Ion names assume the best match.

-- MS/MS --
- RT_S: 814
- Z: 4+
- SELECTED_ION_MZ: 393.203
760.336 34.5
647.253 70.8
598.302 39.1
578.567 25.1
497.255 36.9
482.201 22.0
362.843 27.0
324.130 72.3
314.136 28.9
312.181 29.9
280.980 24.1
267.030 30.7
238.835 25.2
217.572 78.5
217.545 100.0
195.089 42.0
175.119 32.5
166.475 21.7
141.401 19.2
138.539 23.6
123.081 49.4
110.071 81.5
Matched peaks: [(175.119, "y1"), (312.181, "y2"), (497.255, "y4"), (598.302, "y5"), (195.089, "b2"), (647.253, "b6"), (324.130, "b6++"), (760.336, "b7"), (314.136, "b3-H2O"), (110.071, "Imm-H")]
Likeliest peptide: HGHEGEIVITGQHR, 99%
Modified residues: none
Elemental formula: C66H104N24O21
Share of listed intensity explained: 51%
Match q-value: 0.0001
From protein: Activating signal cointegrator 1 complex subunit 1 (Ascc1, Q9D8Z1)
Residues: 96-109
Protein's organism: Mus musculus
Measured neutral mass: 1568.783 Da
Order not shown by the fragments: H1-G2, H3-E6, V8-I9, G11-Q12

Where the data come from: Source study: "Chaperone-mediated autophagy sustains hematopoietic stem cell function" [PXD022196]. Derived from Mus musculus. Experimental condition: material: LSK cells (Lin- Sca-1+ c-Kit+ hematopoietic stem and progenitor cells); method: GeLC-MS/MS, Q Exactive HF, positive ion mode; fraction: gel band 04. Enzyme used for proteolysis: trypsin.